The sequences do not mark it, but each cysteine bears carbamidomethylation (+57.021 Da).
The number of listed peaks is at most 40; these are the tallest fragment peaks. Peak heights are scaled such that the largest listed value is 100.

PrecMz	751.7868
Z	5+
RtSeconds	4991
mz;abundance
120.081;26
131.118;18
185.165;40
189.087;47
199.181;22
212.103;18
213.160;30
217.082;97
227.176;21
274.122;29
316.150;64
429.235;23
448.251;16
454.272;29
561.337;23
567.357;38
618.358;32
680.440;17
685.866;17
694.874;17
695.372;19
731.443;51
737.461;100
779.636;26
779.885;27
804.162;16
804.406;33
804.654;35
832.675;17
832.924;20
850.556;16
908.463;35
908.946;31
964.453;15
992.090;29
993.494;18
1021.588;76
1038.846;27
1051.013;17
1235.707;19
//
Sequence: SEVLLVSEDGKILAEADGLSTNHWLIGTDKCVER (tentative, 60%)
Assigned peaks:
a2: 189.087
b2: 217.082
b3: 316.150
b4: 429.235
y8: 964.453
y17^2+: 993.494
y28^3+: 1038.846
y18^2+: 1051.013
Apparently also in the isolation window: LCTLALHVLPNSSIGILATTR [z=3] - b2 274.122, y4 448.251, y5 561.337, y7 731.443, b9 1021.588

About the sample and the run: The sample was sourced from Homo sapiens. Sample details: extract: whole proteome; method: triplex SILAC (light/medium/heavy), basic reversed-phase fractionation, Q Exactive; silac mix: light DMSO, medium lenalidomide 1 uM, heavy lenalidomide 10 uM; fraction: 10. Proteins were digested with trypsin. Fragmentation: HCD.